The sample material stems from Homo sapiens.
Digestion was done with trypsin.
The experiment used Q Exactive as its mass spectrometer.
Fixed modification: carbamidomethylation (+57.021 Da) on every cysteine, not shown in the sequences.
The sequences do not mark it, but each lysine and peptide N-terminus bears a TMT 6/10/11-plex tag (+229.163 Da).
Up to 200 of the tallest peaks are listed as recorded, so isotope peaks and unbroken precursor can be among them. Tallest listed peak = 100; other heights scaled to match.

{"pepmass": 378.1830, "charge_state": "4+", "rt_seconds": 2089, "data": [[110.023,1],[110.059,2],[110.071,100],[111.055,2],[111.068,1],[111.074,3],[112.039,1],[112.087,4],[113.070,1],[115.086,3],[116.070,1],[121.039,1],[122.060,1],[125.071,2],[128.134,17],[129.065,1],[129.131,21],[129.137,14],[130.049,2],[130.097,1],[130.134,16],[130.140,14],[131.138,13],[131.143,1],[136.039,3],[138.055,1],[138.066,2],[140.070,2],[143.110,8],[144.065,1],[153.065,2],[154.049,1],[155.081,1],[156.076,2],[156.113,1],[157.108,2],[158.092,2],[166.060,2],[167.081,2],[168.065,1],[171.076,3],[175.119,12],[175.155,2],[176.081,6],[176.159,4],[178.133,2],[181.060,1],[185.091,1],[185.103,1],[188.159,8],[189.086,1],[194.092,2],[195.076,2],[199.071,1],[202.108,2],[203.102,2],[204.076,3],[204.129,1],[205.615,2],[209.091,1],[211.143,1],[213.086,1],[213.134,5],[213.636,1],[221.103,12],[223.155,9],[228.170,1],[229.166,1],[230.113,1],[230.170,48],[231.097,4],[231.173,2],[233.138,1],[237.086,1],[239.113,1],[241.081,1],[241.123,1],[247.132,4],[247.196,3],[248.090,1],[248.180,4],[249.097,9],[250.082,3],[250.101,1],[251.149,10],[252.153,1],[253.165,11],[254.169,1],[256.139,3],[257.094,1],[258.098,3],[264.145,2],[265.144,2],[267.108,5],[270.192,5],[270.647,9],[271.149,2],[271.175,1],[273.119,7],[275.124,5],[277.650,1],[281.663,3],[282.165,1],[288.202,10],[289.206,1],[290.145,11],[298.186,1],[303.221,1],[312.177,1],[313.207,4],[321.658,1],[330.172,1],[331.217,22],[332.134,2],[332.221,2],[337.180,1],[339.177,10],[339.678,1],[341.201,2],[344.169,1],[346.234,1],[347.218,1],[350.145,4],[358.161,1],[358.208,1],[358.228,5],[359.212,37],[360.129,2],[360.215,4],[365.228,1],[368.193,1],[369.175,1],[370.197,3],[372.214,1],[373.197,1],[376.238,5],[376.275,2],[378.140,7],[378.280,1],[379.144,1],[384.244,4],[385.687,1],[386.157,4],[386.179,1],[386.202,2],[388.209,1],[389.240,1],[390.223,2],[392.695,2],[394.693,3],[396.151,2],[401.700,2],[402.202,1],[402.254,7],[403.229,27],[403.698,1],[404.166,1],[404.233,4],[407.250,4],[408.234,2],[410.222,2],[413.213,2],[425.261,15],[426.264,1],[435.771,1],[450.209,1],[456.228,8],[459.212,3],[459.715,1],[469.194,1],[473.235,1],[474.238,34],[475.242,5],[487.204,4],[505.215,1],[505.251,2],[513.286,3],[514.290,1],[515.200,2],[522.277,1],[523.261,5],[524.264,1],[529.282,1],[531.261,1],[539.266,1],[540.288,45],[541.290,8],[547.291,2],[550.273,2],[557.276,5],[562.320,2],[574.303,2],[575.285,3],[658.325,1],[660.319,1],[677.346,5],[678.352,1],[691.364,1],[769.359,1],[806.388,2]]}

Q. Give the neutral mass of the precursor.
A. M = (m/z − 1.00728) × 4 = 1508.703 Da.

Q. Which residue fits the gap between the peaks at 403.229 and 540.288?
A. The difference is 137.059, which corresponds to histidine (H), residue mass 137.059.

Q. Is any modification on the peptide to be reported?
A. Negative.

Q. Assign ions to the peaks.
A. y2 290.145, y3 403.229, y4 540.288, y4++ 270.647, y5 677.346, y5++ 339.177, y6 806.388, y6++ 403.698, b1 359.212, b2 474.238, b3 575.285, y2-NH3 273.119, y3-NH3 386.202, y4-H2O 522.277, y4-NH3 523.261, y5-NH3 660.319, y5-H2O++ 330.172, y6-H2O++ 394.693, y7-H2O++ 459.212, b2-H2O 456.228, b3-H2O 557.276, a1 331.217, a3 547.291, internal TE-CO 203.102, internal TE-H2O 213.086, internal HL-CO 223.155, internal TE 231.097, internal EH-CO 239.113, internal HH-CO 247.132, internal EH-H2O 249.097, internal HL 251.149, internal EH 267.108, internal LR 270.192, internal HH 275.124, internal EEH-H2O 378.140, internal EHH-H2O 386.157, internal HHL 388.209, internal EEH 396.151, internal EHH 404.166, internal HLR 407.250, Imm-H 110.071, Imm-R-NH3 112.087, tag ion 230.170, reporter 128.134, reporter 129.131, reporter 129.137, reporter 130.134, reporter 130.140, reporter 131.138, reporter 131.143, Imm-H isotope 111.074, tag ion isotope 231.173, internal EH-H2O isotope 250.101, internal HL isotope 252.153, y4++ isotope 271.149, a1 isotope 332.221, y5++ isotope 339.678, b1 isotope 360.215, internal EEH-H2O isotope 379.144, y3 isotope 404.233, y7-H2O++ isotope 459.715, b2 isotope 475.242, y4-NH3 isotope 524.264, y4 isotope 541.290, y5 isotope 678.352

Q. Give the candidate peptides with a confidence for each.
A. EDTEEHHLRD [99%]

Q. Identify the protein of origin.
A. Heterogeneous nuclear ribonucleoprotein A1 (HNRNPA1, P09651), residues 114 to 123; number of other genes with the same peptide: 3.